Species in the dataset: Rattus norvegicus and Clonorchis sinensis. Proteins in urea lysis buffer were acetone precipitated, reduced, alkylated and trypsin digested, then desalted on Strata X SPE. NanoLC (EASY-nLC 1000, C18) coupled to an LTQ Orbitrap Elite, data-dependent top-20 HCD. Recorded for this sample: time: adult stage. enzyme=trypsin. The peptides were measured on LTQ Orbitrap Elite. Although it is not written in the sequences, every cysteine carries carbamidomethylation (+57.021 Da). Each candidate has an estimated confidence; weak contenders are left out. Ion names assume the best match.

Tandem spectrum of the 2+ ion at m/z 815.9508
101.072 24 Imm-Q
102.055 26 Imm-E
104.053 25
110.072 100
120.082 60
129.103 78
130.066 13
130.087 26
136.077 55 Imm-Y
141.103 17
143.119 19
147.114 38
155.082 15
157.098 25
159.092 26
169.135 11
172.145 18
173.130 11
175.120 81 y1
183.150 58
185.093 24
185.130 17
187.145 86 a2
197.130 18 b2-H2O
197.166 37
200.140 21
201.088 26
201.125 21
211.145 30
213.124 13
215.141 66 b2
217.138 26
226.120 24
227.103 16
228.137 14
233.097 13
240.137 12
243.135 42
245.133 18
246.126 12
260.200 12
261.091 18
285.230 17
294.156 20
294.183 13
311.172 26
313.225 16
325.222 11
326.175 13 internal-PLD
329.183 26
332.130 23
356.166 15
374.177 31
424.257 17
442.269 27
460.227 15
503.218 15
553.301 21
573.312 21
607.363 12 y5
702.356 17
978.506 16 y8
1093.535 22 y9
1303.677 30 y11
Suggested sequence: TLIPLDQNEGIYVR
Confidence: 90%
Calculated monoisotopic mass: 1629.8726 Da | Error: +8.8 ppm | Intensity explained: 26% | Backbone bonds with an ion: 6 of 13 | Species: Clonorchis sinensis